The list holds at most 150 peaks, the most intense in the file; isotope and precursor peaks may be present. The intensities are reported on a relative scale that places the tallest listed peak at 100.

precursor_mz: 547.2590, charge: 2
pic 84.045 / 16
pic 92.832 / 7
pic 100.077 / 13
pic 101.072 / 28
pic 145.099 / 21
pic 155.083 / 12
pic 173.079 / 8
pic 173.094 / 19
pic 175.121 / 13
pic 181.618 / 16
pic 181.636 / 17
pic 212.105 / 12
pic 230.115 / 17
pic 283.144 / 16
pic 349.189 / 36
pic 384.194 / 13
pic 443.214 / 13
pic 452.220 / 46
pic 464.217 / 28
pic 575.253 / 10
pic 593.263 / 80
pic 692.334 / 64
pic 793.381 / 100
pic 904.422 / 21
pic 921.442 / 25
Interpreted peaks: y1 +R (175.121), y3 +SS (349.189), y4 +D (464.217), y5 +E (593.263), y6 +V (692.334), y7 +T (793.381), y8 +Q (921.442), b2 +AT (173.094), y5-H2O (575.253), y8-NH3 (904.422), y8-H2O++ (452.220), b2-H2O (155.083), b3-H2O (283.144), b4-H2O (384.194), a2 (145.099), internal-TQ-H2O (212.105), internal-TQ (230.115), imm E-H2O (84.045), imm Q (101.072)
Suggested sequence: ATQTVEDSSR (0.99)
Source protein: Photosystem II reaction center protein H (psbH, P56780)
Position in protein: 2-11
Protein's organism: Arabidopsis thaliana

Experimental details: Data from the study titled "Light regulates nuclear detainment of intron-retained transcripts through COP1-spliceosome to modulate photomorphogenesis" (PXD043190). The sample was taken from Arabidopsis thaliana. Digestion: trypsin. Instrument: Orbitrap Fusion, HCD.